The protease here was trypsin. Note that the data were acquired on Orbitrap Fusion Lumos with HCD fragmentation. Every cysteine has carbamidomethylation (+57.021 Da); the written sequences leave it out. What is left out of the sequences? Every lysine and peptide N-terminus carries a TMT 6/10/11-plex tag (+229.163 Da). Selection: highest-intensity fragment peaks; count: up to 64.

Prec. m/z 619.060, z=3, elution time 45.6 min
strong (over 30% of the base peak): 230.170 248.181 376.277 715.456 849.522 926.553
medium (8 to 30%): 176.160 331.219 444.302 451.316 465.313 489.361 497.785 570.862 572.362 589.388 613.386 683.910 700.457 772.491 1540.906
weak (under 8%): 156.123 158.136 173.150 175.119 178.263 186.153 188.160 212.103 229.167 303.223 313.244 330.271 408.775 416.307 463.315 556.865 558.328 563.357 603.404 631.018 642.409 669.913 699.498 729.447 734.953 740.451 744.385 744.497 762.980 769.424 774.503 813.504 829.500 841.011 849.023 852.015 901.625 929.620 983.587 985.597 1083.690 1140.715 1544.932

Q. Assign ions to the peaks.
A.
ion	m/z
y1+	376.277
y2+	489.361
y4+	715.456
y5+	829.500
y6+	926.553
y7++	642.409
y9++	762.980
b1+	331.219
b2+	444.302
b3+	572.362
b4+	929.620
b4++	465.313
b6+	1140.715
b6++	570.862
b8++	683.910
b9++	740.451
a1+	303.223
a2+	416.307
a4+	901.625
precursor-NH3+++	613.386
internal PN	212.103
whole tag	230.170

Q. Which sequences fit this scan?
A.
1. TLQKPNPELK (0.99)

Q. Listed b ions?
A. b1, b2, b3, b4, b6, b8 and b9.

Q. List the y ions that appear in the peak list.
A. y1, y2, y4, y5, y6, y7 and y9.

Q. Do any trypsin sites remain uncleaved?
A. No missed sites.